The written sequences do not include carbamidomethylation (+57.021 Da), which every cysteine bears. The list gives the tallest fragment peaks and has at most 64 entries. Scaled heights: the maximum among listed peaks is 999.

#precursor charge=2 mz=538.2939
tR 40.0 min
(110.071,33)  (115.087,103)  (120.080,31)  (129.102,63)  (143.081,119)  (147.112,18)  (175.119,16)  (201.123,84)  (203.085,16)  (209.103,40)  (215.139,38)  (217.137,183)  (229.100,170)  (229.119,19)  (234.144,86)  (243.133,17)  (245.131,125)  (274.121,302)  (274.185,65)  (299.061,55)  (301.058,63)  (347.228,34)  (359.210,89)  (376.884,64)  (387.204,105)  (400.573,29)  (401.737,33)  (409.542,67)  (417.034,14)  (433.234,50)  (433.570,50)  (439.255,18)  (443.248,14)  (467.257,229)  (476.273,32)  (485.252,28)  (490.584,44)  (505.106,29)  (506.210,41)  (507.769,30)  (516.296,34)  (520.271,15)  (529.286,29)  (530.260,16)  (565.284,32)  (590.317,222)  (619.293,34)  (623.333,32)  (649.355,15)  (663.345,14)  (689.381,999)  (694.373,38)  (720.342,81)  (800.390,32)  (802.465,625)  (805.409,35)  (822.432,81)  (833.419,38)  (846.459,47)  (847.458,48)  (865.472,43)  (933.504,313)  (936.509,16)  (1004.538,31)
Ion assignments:
147.112 → y1 +K
234.144 → y2 +S
347.228 → y3 +L
476.273 → y4 +Q[+0.9840]
590.317 → y5 +N
689.381 → y6 +V
802.465 → y7 +I
401.737 → y7(2+)
933.504 → y8 +M
467.257 → y8(2+)
1004.538 → y9 +A
143.081 → b2 +AA
274.121 → b3 +M
387.204 → b4 +I
129.102 → y1-H2O
115.087 → a2
359.210 → a4
529.286 → parent-H2O(2+)
201.123 → internal LS
203.085 → internal AM
215.139 → internal Q[+0.9840]L-CO
217.137 → internal MI-CO
243.133 → internal Q[+0.9840]L
245.131 → internal MI
Top candidate: AAMIVNQ[+0.9840]LSK, 85% / AAMIVN[+0.9840]QLSK, 15%
Same sequence; the site is what is uncertain.
Modified residues: deamidation on Q7 | Molecular formula: C46H82N12O15S | Calculated monoisotopic mass: 1074.5743 Da | Bonds covered: 9 of 9 | From protein: Junction plakoglobin (JUP, P14923) | Residues: 162-171 | Protein's organism: Homo sapiens | Order not shown by the fragments: none

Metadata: The sample derives from Homo sapiens. The proteins underwent trypsin digestion. Frag. method: HCD.